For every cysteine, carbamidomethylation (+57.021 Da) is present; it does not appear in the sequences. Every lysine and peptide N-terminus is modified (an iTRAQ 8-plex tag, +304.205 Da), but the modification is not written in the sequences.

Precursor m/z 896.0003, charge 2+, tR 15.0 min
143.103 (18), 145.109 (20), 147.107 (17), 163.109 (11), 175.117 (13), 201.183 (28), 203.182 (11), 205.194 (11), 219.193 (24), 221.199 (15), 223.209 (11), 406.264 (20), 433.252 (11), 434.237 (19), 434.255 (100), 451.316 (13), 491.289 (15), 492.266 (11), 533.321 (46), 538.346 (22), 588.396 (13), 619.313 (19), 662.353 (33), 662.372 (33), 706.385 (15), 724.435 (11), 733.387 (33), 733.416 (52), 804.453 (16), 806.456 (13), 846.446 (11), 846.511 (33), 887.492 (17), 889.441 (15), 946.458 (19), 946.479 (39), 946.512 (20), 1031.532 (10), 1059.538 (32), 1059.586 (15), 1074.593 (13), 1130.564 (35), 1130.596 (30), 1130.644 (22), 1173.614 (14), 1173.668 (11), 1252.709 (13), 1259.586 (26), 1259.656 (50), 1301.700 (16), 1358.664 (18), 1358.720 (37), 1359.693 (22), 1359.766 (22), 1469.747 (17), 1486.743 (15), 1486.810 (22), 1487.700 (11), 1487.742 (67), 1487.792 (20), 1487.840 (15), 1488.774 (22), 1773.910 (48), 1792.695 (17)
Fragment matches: 175.117 y(1), 406.264 a(1), 434.255 b(1), 533.321 b(2), 619.313 y(6), 662.372 b(3), 733.416 b(4), 887.492 precursor-NH3^2
Potential peptides:
- EVEAIGGIVQASASR (probable)
Modified residues: only the fixed ones; Molecular formula: C69[13C]7H131N22[15N]O26; Calculated monoisotopic mass: 1789.9841 Da; Precursor mass error: +1.1 ppm; Share of listed intensity explained: 20%; Cleavages seen: 6 of 14; From protein: Complex III subunit II (Ahy_B03g066122, A0A445A372); Protein positions: 144-158

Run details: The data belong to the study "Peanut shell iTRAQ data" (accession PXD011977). The sample was obtained from Arachis hypogaea. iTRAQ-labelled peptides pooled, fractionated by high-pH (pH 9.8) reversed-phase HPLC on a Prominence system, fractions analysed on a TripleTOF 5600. Sample details: run type: fraction series; material: shell; extract: high-pH reversed-phase peptide fraction; itraq channels: mixed treatment conditions. The sample was digested using trypsin. Analysis was carried out on TripleTOF 5600.